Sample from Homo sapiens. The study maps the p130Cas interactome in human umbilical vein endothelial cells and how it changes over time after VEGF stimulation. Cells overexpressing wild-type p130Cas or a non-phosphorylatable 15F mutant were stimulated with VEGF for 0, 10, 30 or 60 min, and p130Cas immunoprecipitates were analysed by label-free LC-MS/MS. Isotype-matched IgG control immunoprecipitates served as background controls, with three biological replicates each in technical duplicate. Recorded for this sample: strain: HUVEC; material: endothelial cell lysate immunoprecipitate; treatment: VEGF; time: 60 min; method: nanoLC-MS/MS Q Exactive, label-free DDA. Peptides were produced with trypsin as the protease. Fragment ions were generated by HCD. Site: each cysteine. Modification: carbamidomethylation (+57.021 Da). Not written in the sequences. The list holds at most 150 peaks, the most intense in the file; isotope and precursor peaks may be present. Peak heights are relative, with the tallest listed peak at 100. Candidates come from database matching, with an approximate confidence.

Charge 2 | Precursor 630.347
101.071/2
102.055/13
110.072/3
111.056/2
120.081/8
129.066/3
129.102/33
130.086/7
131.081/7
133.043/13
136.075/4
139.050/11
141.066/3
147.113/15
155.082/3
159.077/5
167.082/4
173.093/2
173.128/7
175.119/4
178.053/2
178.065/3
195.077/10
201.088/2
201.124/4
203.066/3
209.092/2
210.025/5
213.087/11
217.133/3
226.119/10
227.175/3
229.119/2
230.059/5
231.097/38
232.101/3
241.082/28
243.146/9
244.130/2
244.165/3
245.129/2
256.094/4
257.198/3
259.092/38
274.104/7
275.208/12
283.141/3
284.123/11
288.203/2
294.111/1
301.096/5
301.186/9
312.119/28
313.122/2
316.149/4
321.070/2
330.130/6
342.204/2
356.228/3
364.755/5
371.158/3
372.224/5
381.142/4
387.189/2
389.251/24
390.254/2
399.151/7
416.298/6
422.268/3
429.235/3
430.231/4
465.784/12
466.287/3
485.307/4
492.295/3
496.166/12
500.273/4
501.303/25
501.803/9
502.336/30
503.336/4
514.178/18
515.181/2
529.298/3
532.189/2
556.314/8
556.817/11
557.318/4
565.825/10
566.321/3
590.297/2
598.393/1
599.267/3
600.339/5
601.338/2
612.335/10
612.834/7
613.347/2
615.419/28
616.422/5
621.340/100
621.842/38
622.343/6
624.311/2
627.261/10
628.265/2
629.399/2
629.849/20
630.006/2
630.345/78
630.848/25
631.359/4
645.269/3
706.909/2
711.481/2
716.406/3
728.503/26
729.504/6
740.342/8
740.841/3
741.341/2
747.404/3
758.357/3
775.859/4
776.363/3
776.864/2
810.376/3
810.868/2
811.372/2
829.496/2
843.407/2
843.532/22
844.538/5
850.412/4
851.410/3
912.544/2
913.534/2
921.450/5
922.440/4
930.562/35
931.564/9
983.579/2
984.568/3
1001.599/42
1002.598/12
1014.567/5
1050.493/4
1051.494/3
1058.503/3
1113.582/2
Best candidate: EEASDLLLNKK, probability 70% / EEASN[Deamidated]ILLNKK, probability 20%
The evidence is split between these peptides.
Neutral mass: 1258.679 Da
Fragment assignments for the first candidate: precursor-H2O 2+ 621.34, precursor 2+ 630.35, y9 1001.60, a2 231.10, b2 259.09, precursor-H2O 2+ 13C 621.84, y8 930.56, y1-H2O 129.10, y4 502.34, b3-H2O 312.12, b2-H2O 241.08, y5 615.42, y6 728.50, y9 2+ 501.30, precursor 2+ 13C 630.85, y3 389.25, y7 843.53, b5-H2O 514.18, y1 147.11, a1 102.06, y2 275.21, y8 2+ 465.78, y9 13C 1002.60, y10-H2O 2+ 556.82, y10 2+ 565.83, b6-H2O 627.26, y8 13C 931.56, int(NK) 243.15, y9 2+ 13C 501.80, b7-H2O 740.34, int(AS-CO) 131.08, int(ASD) 274.10, y1-NH3 130.09, b4-H2O 399.15, b3 330.13, y6 13C 729.50, precursor-H2O 2+ 13C2 622.34, y7 13C 844.54, y6 2+ 364.76, y3-NH3 372.22, y5 13C 616.42, int(AS) 159.08, int(DL-CO) 201.12, int(SDL) 316.15, y4 13C 503.34, y4-NH3 485.31, y10-H2O 2+ 13C 557.32, int(ASD-H2O) 256.09, int(LNK) 356.23, b6 645.27, int(LL) 227.18, y7 2+ 422.27, b7 758.36, y8 2+ 13C 466.29, int(SD) 203.07, a2 13C 232.10, y2-H2O 257.20, y9-NH3 984.57, int(AS-H2O) 141.07, y9-H2O 2+ 492.30, int(SDLL) 429.24, y8-NH3 913.53, int(DLL) 342.20, b3-H2O 13C 313.12, b6-H2O 13C 628.27, int(DL) 229.12, int(ASDL) 387.19, int(EA-CO) 173.09, y3 13C 390.25, y9-H2O 983.58, b5 532.19, int(EA) 201.09, b7-H2O 13C 741.34, b10 1113.58, y8-H2O 912.54, y6-NH3 711.48, b5-H2O 13C 515.18, y5-NH3 598.39